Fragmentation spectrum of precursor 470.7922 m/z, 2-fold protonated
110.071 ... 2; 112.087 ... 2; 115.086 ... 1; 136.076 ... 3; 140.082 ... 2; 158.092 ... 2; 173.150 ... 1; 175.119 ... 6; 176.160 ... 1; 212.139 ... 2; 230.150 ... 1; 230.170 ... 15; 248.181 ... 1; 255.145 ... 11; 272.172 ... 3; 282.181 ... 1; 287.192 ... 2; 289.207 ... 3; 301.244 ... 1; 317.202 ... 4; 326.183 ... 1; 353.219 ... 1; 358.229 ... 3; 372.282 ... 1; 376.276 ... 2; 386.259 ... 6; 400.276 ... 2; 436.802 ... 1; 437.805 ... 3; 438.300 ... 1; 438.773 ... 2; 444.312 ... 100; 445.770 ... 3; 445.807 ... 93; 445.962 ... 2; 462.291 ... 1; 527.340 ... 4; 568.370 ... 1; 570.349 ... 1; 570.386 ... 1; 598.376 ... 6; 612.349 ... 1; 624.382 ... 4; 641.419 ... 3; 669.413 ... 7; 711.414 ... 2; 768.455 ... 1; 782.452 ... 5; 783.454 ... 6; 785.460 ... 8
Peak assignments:
mz,ion
175.119,y1
272.172,y2
624.382,y6
317.202,b1
527.340,b3
598.376,b4
669.413,b5
158.092,y1-NH3
255.145,y2-NH3
326.183,y3-NH3
289.207,a1
386.259,a2
641.419,a5
112.087,imm. R-NH3
230.170,whole tag
Putative peptide: [TMT6plex]-SPLAAPR (near certain, 98%)
Modifications: a TMT 6/10/11-plex tag on the N-terminus
Calculated monoisotopic mass: 939.5705 Da
Precursor mass error: -0.6 ppm
Intensity explained: 23%
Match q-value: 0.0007

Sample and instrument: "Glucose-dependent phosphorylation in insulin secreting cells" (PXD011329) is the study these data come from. The sample under study is from Rattus norvegicus. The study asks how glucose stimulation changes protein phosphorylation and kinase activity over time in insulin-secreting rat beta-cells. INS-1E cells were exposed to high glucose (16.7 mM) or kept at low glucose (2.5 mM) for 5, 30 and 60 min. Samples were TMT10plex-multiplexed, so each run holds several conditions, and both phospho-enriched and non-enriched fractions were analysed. Experimental condition: strain: INS-1E; material: cell lysate; medium: Krebs-Ringer bicarbonate HEPES buffer; multiplexed conditions: high glucose 16.7 mM and low glucose 2.5 mM at 5, 30 and 60 min. Enzymatic digestion was performed using trypsin. Instrument | LTQ Orbitrap Elite.